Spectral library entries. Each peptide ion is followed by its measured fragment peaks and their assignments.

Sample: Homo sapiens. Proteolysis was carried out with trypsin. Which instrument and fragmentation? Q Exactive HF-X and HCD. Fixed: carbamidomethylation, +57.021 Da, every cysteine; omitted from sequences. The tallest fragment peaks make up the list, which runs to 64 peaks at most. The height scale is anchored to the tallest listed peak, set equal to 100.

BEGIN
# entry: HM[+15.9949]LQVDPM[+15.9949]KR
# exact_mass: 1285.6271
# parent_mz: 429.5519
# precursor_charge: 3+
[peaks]
  110.0720 = 42 (imm. H)
  128.0826 = 8
  129.0668 = 8
  129.1028 = 100
  130.0870 = 27
  136.0763 = 14
  143.1185 = 11
  147.1134 = 56
  155.1183 = 10
  158.0927 = 9 (y1-NH3)
  171.1134 = 10
  171.1498 = 8
  173.1292 = 10
  175.1198 = 51 (y1)
  181.0612 = 9
  181.0967 = 8
  183.1135 = 10
  185.0925 = 8
  185.1657 = 27
  187.1449 = 15
  197.1290 = 10
  199.0728 = 7
  199.1082 = 12
  199.1811 = 8
  201.1244 = 9
  204.1349 = 16
  213.0879 = 10
  213.1604 = 15
  215.1035 = 12
  215.1394 = 15
  216.1348 = 8
  217.0827 = 29
  218.1142 = 18
  218.1507 = 8
  221.1045 = 8 (b2-CH4SO)
  226.1557 = 13
  242.1546 = 29 (y4-CH4SO++)
  242.1868 = 8
  244.1663 = 49
  245.0764 = 20
  246.1566 = 15
  256.2029 = 7
  274.1563 = 28 (y4++)
  285.1013 = 10 (b2)
  298.1405 = 32
  301.1554 = 9
  303.2148 = 8 (y2)
  313.1877 = 7
  329.1924 = 7
  364.2206 = 8
  374.1201 = 10
  388.2931 = 7
  398.1868 = 9 (b3)
  398.7566 = 16
  411.2268 = 14
  415.2112 = 10
  483.3062 = 29 (y4-CH4SO)
  487.3616 = 10
  526.2468 = 19 (b4)
  547.3059 = 23 (y4)
  616.4094 = 21
  630.3359 = 7
  631.3439 = 11
  632.3423 = 11
END
How sure: 99%

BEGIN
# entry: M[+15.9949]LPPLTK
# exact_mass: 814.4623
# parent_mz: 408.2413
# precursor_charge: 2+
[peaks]
  113.1082 = 1
  124.1127 = 7
  126.0555 = 3
  129.1029 = 12 (y1-H2O)
  130.0326 = 6
  130.0869 = 10 (y1-NH3)
  141.1029 = 10
  147.1134 = 15 (y1)
  148.0432 = 4
  150.0918 = 2
  152.1074 = 2
  167.1183 = 3 (PP-CO internal)
  169.1342 = 54
  183.1496 = 3 (LP-CO internal)
  187.1452 = 1 (LT-CO internal)
  188.1107 = 2
  193.1340 = 2
  195.1137 = 3 (PP internal)
  197.1297 = 3 (b2-CH4SO)
  201.1239 = 1
  211.1449 = 4 (LP internal)
  215.1404 = 1 (LT internal)
  216.1058 = 2
  230.1503 = 4 (y2-H2O)
  233.1326 = 100 (a2)
  235.1316 = 3
  248.1613 = 13 (y2)
  261.1274 = 7 (b2)
  266.1549 = 1
  266.1871 = 3
  278.1798 = 5 (y5++)
  290.1876 = 1
  294.1822 = 4 (b3-CH4SO)
  308.1979 = 10 (LPP internal)
  312.1927 = 4 (PLT internal)
  318.1824 = 2
  330.2022 = 1
  361.2455 = 3 (y3)
  365.2191 = 1
  376.2405 = 6 (precursor-CH4SO++)
  391.2358 = 4 (b4-CH4SO)
  403.2735 = 1
  427.2569 = 16
  431.2678 = 2
  440.2910 = 3 (y4-H2O)
  456.2906 = 1
  458.2990 = 26 (y4)
  470.3014 = 2
  476.3271 = 1
  504.3205 = 5 (b5-CH4SO)
  532.3123 = 1
  537.3426 = 10 (y5-H2O)
  541.3459 = 1
  555.3521 = 89 (y5)
  587.3467 = 1
  605.3662 = 2 (b6-CH4SO)
  660.4130 = 1
  668.4349 = 2 (y6)
  678.4208 = 18
END
How sure: 99%